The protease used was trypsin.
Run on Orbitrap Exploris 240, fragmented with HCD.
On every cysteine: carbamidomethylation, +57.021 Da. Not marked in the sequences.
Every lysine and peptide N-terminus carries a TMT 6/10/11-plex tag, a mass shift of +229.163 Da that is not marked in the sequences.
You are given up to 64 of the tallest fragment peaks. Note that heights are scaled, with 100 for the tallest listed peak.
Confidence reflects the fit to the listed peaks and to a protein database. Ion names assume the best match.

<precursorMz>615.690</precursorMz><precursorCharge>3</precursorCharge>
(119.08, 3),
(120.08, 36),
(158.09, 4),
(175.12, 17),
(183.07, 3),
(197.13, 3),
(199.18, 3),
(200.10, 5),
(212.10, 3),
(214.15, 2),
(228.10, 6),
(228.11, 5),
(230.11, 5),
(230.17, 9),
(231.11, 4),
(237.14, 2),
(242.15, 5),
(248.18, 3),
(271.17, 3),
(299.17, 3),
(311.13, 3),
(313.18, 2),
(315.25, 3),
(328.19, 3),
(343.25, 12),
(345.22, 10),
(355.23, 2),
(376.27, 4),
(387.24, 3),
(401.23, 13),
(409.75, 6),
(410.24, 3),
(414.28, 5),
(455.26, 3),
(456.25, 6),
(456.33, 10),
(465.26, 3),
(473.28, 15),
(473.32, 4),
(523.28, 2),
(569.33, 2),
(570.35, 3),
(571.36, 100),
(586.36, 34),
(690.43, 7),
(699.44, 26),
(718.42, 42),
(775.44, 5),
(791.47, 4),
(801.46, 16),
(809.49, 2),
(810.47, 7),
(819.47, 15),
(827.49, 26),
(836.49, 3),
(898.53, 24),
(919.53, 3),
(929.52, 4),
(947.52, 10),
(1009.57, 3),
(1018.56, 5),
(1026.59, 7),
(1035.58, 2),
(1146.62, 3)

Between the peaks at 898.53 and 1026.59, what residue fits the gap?
Between the peaks lies a gap of 128.06, matching glutamine (Q), for which the residue mass is 128.06.

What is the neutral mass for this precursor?
Mass (neutral) 1844.048 Da, computed as (m/z − 1.00728) × 3.

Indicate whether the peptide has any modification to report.
None.

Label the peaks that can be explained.
  175.12 y1
  345.22 y3
  473.28 y4
  237.14 y4²⁺
  586.36 y5
  699.44 y6
  827.49 y7
  898.53 y8
  1026.59 y9
  343.25 b1
  456.33 b2
  571.36 b3
  718.42 b4
  819.47 b5
  947.52 b6
  1018.56 b7
  1146.62 b8
  158.09 y1-NH3
  271.17 y2-NH3
  328.19 y3-NH3
  455.26 y4-H2O
  456.25 y4-NH3
  569.33 y5-NH3
  810.47 y7-NH3
  1009.57 y9-NH3
  801.46 b5-H2O
  929.52 b6-H2O
  315.25 a1
  690.43 a4
  791.47 a5
  919.53 a6
  200.10 int QA
  212.10 int TQ-H2O
  214.15 int QL-CO
  230.11 int TQ
  242.15 int QL
  299.17 int LQG
  313.18 int AQL
  355.23 int QLL
  120.08 imm F
  230.17 tag ion

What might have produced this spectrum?
LLDFTQAQLLQGLR
Estimated confidence: very high
Not ruled out: none